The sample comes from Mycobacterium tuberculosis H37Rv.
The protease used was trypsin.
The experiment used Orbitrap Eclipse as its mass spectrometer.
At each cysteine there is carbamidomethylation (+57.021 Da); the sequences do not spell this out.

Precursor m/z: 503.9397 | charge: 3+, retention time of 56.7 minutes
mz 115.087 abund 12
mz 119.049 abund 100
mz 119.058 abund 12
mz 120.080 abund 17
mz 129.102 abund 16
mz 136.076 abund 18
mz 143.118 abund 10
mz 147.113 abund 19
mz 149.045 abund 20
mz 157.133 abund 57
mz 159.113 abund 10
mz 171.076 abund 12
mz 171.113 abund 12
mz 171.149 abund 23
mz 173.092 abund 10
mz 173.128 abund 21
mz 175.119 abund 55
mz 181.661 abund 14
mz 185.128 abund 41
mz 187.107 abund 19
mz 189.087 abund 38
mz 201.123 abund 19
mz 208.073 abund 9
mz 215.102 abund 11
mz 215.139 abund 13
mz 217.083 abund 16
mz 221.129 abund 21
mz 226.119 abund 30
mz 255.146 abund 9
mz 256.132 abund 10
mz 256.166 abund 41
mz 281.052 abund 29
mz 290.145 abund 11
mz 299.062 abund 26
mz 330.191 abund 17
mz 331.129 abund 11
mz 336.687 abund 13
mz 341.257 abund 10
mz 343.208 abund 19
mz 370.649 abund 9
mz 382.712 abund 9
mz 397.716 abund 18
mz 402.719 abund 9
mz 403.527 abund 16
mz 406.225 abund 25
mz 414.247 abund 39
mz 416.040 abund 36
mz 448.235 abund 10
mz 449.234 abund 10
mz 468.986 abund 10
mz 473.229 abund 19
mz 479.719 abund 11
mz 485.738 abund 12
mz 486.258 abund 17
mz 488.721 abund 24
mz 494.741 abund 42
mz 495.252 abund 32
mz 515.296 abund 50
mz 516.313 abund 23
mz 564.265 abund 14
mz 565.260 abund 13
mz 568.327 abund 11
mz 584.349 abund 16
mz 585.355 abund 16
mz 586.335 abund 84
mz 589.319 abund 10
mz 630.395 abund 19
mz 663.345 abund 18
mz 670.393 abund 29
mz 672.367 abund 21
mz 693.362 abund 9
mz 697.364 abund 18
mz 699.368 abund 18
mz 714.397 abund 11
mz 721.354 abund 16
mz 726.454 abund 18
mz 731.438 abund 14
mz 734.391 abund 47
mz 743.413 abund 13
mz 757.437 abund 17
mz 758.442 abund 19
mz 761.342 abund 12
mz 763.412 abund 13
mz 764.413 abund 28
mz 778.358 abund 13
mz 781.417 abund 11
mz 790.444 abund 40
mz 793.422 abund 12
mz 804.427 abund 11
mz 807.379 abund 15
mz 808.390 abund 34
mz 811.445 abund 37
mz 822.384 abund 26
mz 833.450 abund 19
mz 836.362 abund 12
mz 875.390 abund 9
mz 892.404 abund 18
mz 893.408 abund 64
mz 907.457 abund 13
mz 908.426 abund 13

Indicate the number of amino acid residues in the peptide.
Residues: 16.

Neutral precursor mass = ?
Neutral mass: 1508.797 Da; formula: (m/z − 1.00728) × 3.

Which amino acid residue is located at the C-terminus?
Arginine, i.e. R.

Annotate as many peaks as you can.
175.119 is y1 +R, 343.208 is y3 +AP, 414.247 is y4 +A, 515.296 is y5 +T, 586.335 is y6 +A, 714.397 is y7 +Q, 811.445 is y8 +P, 406.225 is y8^2, 663.345 is y14^2, 185.128 is b2 +LA, 256.166 is b3 +A, 699.368 is b8, 255.146 is y2-NH3, 568.327 is y6-H2O, 697.364 is y7-NH3, 397.716 is y8-NH3^2, 907.457 is b10-NH3, 157.133 is a2

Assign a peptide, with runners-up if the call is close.
1. LAALGGTDPQATAAPR - 0.99

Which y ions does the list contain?
y1, y3, y4, y5, y6, y7, y8 and y14.